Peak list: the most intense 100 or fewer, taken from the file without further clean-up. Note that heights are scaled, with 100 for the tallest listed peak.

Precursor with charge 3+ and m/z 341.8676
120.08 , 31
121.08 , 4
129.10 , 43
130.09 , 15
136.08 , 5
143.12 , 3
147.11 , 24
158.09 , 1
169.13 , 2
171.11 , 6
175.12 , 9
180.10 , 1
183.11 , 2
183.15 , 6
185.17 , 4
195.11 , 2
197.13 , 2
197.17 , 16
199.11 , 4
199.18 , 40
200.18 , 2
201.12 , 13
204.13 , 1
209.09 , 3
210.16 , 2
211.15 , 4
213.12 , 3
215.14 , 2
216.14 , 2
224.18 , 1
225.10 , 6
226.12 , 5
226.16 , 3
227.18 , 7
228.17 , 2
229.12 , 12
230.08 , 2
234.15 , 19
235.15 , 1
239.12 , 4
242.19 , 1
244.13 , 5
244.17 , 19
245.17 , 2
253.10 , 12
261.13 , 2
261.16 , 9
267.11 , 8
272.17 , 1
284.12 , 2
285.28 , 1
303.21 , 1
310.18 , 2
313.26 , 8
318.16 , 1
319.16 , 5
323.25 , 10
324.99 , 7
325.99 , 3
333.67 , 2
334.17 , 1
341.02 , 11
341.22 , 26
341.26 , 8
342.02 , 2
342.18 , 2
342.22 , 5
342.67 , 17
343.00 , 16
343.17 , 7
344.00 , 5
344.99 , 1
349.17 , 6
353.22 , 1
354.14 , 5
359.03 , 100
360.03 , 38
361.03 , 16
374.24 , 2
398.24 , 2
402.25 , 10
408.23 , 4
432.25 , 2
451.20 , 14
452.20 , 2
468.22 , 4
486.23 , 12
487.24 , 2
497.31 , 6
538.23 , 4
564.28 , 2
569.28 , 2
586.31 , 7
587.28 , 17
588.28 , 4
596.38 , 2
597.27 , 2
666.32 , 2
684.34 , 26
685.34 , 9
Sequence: LILPTHDSK
Confidence: almost certain, 99%
Calculated monoisotopic mass: 1022.5760 Da | Precursor mass error: +4.8 ppm | Residues the ladder does not order: none
Matched peaks: 147.11 y1, 234.15 y2, 349.17 y3, 486.23 y4, 587.28 y5, 684.34 y6, 227.18 b2, 129.10 y1-H2O, 130.09 y1-NH3, 216.14 y2-H2O, 468.22 y4-H2O, 569.28 y5-H2O, 666.32 y6-H2O, 333.67 y6-H2O++, 199.18 a2, 354.14 int THD, 451.20 int PTHD, 538.23 int PTHDS, 200.18 a2 isotope, 235.15 y2 isotope, 334.17 y6-H2O++ isotope, 452.20 int PTHD isotope, 487.24 y4 isotope, 588.28 y5 isotope, 685.34 y6 isotope

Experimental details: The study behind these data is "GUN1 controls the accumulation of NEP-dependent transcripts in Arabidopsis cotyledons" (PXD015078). Sampled organism(s): Arabidopsis thaliana. Conditions of this sample: strain: Col-0; genotype: wild type; material: seedlings (cotyledons); treatment: lincomycin; time: 6 days after sowing; extract: soluble protein fraction. The protease used was trypsin. Instrument = Q Exactive.